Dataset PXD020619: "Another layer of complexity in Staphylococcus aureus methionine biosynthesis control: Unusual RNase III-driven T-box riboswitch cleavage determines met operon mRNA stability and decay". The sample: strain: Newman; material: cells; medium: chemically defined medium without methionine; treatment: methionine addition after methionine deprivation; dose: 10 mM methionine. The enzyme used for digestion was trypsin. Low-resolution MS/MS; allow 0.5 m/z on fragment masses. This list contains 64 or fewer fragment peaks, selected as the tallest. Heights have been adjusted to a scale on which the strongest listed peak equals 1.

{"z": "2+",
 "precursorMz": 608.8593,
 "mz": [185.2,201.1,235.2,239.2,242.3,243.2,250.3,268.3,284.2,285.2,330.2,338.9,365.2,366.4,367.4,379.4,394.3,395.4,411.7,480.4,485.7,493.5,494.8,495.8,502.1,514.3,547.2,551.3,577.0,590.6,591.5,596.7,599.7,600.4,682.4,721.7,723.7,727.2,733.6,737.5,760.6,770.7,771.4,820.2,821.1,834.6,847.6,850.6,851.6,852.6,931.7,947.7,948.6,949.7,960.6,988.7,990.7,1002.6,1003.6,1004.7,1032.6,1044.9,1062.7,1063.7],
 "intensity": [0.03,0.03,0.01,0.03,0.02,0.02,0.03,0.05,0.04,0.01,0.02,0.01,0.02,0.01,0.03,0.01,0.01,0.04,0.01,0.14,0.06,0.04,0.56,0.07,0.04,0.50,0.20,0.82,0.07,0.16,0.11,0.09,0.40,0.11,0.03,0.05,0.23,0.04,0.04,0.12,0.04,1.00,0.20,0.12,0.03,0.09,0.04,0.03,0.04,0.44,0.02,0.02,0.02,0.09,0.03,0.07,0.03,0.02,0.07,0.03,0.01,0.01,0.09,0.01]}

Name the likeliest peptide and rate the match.
#1 DLK[Label:13C(6)15N(2)]EQDLVIK[Label:13C(6)15N(2)] | 99%

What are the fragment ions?
mz,ion
551.3,y9²⁺
494.8,y8²⁺
852.6,y7
599.7,precursor-H2O²⁺
723.7,y6
480.4,y4
737.5,b6
1062.7,b9
949.7,b8
834.6,y7-H2O
988.7,y8
268.3,y2
367.4,y3
850.6,b7
250.3,y2-H2O
931.7,b8-H2O
1063.7,b9 iso1

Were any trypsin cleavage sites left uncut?
Missed cleavages: none.

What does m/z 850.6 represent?
The ion observed at m/z 850.6 is b7. It represents the first 7 residues (DLKEQDL), charge 1+.